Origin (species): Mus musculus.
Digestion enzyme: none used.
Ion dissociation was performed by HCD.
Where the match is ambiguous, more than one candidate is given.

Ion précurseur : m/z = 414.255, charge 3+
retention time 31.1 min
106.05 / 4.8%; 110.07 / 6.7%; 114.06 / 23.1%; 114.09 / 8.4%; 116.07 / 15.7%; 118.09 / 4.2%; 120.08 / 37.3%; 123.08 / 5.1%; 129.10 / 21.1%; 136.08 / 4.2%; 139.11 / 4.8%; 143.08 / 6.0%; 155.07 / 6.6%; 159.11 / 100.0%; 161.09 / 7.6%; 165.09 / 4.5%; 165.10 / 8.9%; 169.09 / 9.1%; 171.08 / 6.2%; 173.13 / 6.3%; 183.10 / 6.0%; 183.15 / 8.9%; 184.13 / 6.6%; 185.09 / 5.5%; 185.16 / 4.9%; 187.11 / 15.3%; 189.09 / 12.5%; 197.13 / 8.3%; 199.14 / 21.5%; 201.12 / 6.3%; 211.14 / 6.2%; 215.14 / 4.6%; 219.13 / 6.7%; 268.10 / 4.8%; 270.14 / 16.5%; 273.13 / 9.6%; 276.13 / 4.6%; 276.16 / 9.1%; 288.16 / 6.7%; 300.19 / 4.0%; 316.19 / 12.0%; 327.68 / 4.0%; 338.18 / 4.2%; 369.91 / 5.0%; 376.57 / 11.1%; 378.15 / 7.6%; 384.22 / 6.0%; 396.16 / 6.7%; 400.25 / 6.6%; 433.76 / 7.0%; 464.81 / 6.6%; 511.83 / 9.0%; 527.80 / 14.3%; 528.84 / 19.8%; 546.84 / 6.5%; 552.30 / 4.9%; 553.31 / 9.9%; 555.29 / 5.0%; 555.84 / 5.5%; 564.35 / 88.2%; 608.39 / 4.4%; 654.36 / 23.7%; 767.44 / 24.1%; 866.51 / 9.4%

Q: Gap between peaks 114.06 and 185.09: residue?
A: Measured gap 71.03 versus residue mass 71.04: a match to alanine (A).

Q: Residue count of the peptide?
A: Its length is 11 residues.

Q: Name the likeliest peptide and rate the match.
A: (+42.01)-AAQRLGKRVLS
Est. probability: 99%

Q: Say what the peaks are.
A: y1 (106.05), b1 (114.06), b2 (185.09), y2-H2O (201.12), y2 (219.13), y3-H2O (300.19), y10³⁺ (376.57), y8²⁺ (464.81), y9²⁺ (528.84), y10-NH3²⁺ (555.84), y10²⁺ (564.35)